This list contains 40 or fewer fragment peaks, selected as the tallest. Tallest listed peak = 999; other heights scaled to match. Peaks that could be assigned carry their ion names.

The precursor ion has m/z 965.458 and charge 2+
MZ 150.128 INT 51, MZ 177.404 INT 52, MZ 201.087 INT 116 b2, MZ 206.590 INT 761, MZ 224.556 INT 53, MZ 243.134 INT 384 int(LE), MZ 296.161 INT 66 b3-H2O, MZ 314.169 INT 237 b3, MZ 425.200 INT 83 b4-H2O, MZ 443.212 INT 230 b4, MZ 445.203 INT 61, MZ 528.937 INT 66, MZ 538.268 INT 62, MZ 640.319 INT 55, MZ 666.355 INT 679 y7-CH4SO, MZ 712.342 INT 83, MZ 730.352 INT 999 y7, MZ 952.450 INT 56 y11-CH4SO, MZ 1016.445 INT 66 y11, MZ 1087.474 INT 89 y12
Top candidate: EALEIMGVAGGGDPPGM[Oxidation]NAK
Estimated confidence: 0.90
Modifications: oxidation on M17
Calculated mass: 1928.8972 Da
Bond coverage: 6 of 19
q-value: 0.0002
Protein match: 3-hydroxy-3-methylglutaryl coenzyme A reductase (PF1848, Q8TZX7)
Protein positions: 354-373
Organism: Pyrococcus furiosus
Residues the ladder does not order: E1-A2, I5-V8, G10-D13, P14-K20

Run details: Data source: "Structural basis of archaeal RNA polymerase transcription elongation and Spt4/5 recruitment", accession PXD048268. Sample organism: Pyrococcus furiosus. Digestion protease: trypsin. MS/MS acquired on Q Exactive HF.